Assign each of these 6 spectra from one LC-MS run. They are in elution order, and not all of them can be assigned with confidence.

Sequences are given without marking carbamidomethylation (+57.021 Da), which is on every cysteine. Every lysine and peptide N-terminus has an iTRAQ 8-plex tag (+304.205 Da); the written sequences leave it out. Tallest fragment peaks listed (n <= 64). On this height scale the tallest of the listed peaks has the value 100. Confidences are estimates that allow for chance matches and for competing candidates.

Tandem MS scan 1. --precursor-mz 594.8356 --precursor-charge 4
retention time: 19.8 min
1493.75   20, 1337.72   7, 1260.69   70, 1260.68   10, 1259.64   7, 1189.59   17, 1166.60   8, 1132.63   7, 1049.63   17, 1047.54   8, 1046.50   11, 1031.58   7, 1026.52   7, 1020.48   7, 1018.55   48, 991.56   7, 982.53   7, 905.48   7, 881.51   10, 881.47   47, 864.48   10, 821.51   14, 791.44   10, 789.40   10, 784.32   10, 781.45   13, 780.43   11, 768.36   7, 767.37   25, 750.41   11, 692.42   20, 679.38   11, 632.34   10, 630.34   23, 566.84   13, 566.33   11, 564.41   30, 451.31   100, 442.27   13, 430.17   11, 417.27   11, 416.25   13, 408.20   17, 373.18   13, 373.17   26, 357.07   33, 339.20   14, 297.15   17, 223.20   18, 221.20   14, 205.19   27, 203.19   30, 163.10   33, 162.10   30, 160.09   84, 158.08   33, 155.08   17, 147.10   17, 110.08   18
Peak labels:
  451.31 y1+ +K
  564.41 y2+ +I
  821.51 y4+ +EQ
  780.43 b5+
  881.47 b6+ +T
  1018.55 b7+ +H
  566.33 b8++ +I
  630.34 b9++ +Q
  339.20 internal IQP
Likeliest peptide: TTTTATHIQPAQEQIK
Confidence in the match: probable, 90%
Mods: only the fixed ones; Formula: C89[13C]14H174N28[15N]2O33; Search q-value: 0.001; Order not fixed by the main ion series: T1-A5, P10-Q12, E13-Q14

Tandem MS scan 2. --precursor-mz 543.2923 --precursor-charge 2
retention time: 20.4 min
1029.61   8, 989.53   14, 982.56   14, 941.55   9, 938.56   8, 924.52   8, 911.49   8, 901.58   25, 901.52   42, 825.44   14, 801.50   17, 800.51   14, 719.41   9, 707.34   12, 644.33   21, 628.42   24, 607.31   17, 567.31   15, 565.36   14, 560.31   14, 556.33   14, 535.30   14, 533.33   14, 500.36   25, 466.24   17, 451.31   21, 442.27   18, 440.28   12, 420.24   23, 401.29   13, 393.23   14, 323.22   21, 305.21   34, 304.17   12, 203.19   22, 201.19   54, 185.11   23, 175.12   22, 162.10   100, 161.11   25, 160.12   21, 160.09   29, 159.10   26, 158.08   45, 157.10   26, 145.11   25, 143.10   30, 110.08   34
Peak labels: no ion series assigned
Likeliest peptide: no peptide assigned

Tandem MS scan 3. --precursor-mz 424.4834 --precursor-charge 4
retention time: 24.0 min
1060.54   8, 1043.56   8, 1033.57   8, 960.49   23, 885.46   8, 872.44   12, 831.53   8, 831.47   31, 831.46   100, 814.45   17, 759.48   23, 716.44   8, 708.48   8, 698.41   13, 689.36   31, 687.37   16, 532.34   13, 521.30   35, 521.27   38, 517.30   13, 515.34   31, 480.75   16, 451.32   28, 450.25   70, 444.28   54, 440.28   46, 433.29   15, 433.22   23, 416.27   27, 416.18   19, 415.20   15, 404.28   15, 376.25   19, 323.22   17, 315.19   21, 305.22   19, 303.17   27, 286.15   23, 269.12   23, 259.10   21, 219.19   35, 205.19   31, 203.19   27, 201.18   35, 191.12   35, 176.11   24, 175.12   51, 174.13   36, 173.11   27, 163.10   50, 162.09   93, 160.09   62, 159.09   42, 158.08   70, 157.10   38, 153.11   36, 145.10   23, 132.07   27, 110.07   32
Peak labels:
  175.12 y1+ +R
  450.25 y3+ +FQ
  716.44 b4+
  831.46 b5+ +D
  960.49 b6+ +E
  480.75 b6++
  286.15 y2-NH3+
  433.22 y3-NH3+
  698.41 b4-H2O+
  814.45 b5-NH3+
  1043.56 b7-H2O+
Likeliest peptide: RAPSDETLAFQR
Confidence in the match: uncertain, 55%

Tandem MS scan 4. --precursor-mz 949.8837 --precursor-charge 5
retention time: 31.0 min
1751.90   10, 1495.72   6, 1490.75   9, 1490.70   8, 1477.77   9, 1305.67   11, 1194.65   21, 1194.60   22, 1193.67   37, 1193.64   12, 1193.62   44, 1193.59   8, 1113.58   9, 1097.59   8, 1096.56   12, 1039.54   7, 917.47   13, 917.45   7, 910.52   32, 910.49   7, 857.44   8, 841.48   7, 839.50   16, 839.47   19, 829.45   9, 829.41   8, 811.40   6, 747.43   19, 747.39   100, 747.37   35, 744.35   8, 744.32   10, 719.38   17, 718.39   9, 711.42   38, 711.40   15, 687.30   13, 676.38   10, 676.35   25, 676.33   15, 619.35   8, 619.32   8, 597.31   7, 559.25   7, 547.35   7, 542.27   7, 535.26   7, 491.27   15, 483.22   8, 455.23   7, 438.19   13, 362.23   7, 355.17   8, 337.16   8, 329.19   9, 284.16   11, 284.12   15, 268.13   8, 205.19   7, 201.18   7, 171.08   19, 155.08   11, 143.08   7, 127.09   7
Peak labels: no ion series assigned
Likeliest peptide: no confident match

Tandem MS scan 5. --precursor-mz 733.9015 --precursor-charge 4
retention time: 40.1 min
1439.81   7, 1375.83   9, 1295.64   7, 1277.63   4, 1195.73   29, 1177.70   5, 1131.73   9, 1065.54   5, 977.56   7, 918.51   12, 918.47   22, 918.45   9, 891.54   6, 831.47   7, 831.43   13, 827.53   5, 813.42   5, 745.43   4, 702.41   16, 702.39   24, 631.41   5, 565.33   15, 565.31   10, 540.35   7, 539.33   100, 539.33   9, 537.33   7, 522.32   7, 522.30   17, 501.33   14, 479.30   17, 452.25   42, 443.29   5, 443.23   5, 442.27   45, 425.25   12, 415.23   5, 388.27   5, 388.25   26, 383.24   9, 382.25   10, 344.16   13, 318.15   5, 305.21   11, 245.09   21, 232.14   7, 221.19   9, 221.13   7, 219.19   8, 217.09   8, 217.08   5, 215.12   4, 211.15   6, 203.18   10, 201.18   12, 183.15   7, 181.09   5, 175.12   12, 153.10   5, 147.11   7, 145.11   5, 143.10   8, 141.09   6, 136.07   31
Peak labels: no ion series assigned
Likeliest peptide: not identified

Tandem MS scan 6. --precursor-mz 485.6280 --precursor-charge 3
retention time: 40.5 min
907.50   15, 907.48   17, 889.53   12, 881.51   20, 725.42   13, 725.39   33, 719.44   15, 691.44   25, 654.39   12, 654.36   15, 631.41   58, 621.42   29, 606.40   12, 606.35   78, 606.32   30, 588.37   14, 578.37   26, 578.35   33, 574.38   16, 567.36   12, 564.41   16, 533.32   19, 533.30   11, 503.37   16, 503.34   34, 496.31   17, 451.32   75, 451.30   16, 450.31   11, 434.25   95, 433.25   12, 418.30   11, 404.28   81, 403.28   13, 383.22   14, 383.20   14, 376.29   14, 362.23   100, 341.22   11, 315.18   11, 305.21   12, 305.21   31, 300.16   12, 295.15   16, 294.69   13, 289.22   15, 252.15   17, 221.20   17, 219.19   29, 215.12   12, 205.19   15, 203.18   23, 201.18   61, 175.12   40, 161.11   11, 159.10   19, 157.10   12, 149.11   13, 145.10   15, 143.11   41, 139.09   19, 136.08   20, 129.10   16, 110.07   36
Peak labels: no ion series assigned
Likeliest peptide: no confident match

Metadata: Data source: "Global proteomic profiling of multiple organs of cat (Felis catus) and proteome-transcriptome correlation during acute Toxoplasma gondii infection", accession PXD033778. Species sampled: Felis catus. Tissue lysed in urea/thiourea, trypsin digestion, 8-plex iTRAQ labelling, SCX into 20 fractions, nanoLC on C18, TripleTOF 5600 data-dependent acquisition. Sample details: time: 7 days post-infection. Peptides were generated by digestion with trypsin. The instrument used was TripleTOF 5600.